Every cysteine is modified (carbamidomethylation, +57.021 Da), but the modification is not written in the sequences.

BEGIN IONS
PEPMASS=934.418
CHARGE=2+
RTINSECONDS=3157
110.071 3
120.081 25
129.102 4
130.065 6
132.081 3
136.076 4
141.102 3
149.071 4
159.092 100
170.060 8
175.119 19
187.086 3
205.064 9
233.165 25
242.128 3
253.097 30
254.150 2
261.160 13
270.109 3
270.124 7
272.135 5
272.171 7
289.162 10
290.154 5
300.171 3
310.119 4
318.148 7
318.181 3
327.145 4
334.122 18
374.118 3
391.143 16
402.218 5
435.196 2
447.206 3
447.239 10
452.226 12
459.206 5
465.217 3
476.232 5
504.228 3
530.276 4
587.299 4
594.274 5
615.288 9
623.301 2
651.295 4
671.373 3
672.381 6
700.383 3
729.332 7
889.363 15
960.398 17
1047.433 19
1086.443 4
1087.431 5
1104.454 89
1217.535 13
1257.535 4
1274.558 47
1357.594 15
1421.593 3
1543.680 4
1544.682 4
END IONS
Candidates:
1. FLWM[Oxidation]GIGSACNYYNR (0.99)
Mods: oxidation on M4
Intensity explained: 81%
Neutral mass: 1866.821 Da
Residues the ladder does not order: F1-L2
What each peak is: 120.081 immonium F, 136.076 immonium Y, 159.092 immonium W, 175.119 y1, 205.064 M[Oxidation]G internal, 233.165 a2, 261.160 b2, 272.135 y2-NH3, 289.162 y2, 300.171 LW internal, 318.148 M[Oxidation]GI internal, 334.122 WM[Oxidation] internal, 391.143 WM[Oxidation]G internal, 435.196 y3-NH3, 447.206 LWM[Oxidation] internal, 447.239 b3, 452.226 y3, 504.228 LWM[Oxidation]G internal, 530.276 b4-CH4SO, 587.299 b5-CH4SO, 594.274 b4, 615.288 y4, 623.301 a5, 651.295 b5, 700.383 b6-CH4SO, 729.332 y5, 889.363 y6, 960.398 y7, 1047.433 y8, 1086.443 y9-H2O, 1087.431 y9-NH3, 1104.454 y9, 1217.535 y10, 1257.535 y11-NH3, 1274.558 y11, 1357.594 y12-CH4SO, 1421.593 y12, 1543.680 y13-CH4SO, 1544.682 y13-CH4SO iso1

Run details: Sample origin: Homo sapiens. Digestion: trypsin. Precursor fragmentation: HCD.